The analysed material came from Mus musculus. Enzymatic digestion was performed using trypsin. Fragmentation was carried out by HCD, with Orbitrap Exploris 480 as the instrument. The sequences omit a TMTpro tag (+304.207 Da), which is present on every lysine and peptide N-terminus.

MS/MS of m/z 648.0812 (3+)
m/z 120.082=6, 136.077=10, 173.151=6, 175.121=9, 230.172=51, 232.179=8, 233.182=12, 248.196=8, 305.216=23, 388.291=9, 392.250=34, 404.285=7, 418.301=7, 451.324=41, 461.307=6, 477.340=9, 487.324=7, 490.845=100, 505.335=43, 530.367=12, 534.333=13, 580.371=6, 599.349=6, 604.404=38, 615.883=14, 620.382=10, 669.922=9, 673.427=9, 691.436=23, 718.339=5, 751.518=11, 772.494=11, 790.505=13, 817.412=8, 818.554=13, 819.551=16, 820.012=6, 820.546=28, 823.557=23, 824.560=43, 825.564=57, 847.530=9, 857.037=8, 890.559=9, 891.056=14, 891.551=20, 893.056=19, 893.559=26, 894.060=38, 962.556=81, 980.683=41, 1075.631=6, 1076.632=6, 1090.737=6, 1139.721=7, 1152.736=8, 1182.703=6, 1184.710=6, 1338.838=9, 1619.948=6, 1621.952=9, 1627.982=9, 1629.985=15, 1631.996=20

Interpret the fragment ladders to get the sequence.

The neutral mass is 1941.222 Da for the 3+ precursor at m/z 648.0812.

Reading from the C-terminal end, the y series starts at water plus a proton (19.018):
y1 451.324: +432.306 = K(+304.21)
y3 980.683: +529.359 = a gap that may be K(+304.21) + P (this step gives no order)
y5 1152.736: +172.053 = a gap that may be D + G (this step gives no order)
y7 1338.838: +186.102 = a gap that may be S + V (this step gives no order)
Whole peptide (MH+) minus the last y ion: 603.39 = a gap (residues unknown)

Here is the b series, read from the N-terminus and starting from a proton (1.007):
b1 392.250: +391.243 = S with the terminal +304.21
b2 505.335: +113.085 = L/I
b3 604.404: +99.069 = V
b4 691.436: +87.032 = S
b5 790.505: +99.069 = V
b6 847.530: +57.025 = G
b7 962.556: +115.026 = D
Gap between the last b ion and the whole peptide (MH+, less water): 961.66 = a gap (residues unknown)

Putting the steps together: SLVSVGD{529.359}K. This is not a full sequence. Each L may be isoleucine.

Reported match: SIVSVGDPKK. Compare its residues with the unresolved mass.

PK(tmtpro) accounts for the 529.359 gap (calc. 529.355).
The peptide's calculated mass is 1941.208 Da.

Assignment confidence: firm, 99%
Annotated peaks:
451.32 → y1
980.68 → y3
490.85 → y3^2+
1152.74 → y5
1338.84 → y7
669.92 → y7^2+
392.25 → b1
505.34 → b2
604.40 → b3
691.44 → b4
790.51 → b5
847.53 → b6
962.56 → b7
487.32 → b2-18
673.43 → b4-18
772.49 → b5-18
477.34 → a2
530.37 → PK internal
305.22 → whole tag